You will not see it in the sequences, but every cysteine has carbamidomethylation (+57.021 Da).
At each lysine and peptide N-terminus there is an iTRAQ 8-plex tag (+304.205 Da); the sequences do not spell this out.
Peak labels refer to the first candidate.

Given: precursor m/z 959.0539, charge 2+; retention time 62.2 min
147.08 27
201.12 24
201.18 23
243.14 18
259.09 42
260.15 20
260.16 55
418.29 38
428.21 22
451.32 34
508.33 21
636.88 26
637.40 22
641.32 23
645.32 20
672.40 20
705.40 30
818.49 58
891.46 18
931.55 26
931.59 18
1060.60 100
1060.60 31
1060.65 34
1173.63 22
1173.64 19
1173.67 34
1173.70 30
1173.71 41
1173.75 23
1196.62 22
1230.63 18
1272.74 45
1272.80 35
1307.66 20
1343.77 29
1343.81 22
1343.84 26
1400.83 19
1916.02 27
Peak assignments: y1 147.08; y2 260.16; b1 418.29; b4 705.40; b5 818.49; b6 931.59; b7 1060.60; b8 1173.70; b9 1272.80; b10 1343.81; b11 1400.83; y2-17 243.14; y4-17 428.21
ID: ITGEILEIVAGANALQ isolated at M+1
Reliability: leaning, 70%
Could also be: ITGEILEIVAGAN(deam)ALQ [doubtful, 15%]

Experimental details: Source organism: Arachis hypogaea. The digest was prepared with trypsin. Note that the instrument was TripleTOF 5600.